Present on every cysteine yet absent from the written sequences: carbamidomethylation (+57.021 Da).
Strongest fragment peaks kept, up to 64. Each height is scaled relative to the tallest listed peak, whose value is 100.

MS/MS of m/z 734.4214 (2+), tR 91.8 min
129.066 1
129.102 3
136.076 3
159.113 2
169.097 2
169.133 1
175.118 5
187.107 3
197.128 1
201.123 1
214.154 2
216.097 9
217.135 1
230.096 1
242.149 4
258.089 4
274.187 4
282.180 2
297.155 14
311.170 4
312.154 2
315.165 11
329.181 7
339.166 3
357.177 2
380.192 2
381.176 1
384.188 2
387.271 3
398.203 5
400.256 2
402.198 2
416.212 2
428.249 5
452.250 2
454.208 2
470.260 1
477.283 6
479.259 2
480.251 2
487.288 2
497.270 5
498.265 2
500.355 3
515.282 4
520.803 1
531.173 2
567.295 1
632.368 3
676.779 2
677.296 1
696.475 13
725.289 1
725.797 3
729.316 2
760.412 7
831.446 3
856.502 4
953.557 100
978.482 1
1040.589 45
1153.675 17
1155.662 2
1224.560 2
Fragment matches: y1 at 175.118, y2 at 274.187, y3 at 387.271, y4 at 500.355, y6 at 696.475, y7 at 856.502, y8 at 953.557, y8++ at 477.283, y9 at 1040.589, y9++ at 520.803, y10 at 1153.675, b2 at 187.107, b3 at 315.165, b4 at 428.249, b5 at 515.282, y11-H2O++ at 632.368, b2-H2O at 169.097, b3-H2O at 297.155, b5-H2O at 497.270, a2 at 159.113, a4 at 400.256, a5 at 487.288, internal PV-CO at 169.133, internal PV at 197.128, internal LS at 201.123, internal QL-CO at 214.154, internal SQ at 216.097, internal PC-CO at 230.096, internal QL at 242.149, internal PC at 258.089, internal SQL-H2O at 311.170, internal SQL at 329.181, internal SQLS at 416.212, internal PCPV at 454.208, internal PCPVL at 567.295
Best match: VSQLSPCPVLIVR - secure
Modified residues: only the fixed ones; Calculated monoisotopic mass: 1466.8279 Da; Precursor error: +0.2 ppm; Explained intensity: 82%; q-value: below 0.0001; Protein's organism: Bacillus atrophaeus; Observed mass: 1466.828 Da; Order taken from the database: V1-S2, P8-V9

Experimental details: Biological source: Bacillus atrophaeus ATCC 9372. Experimental condition: strain: ATCC 9372; material: spores; extract: SDS-PAGE single band, trypsin digest. The protein sample was treated with trypsin for digestion. Instrument for these spectra: Q Exactive HF.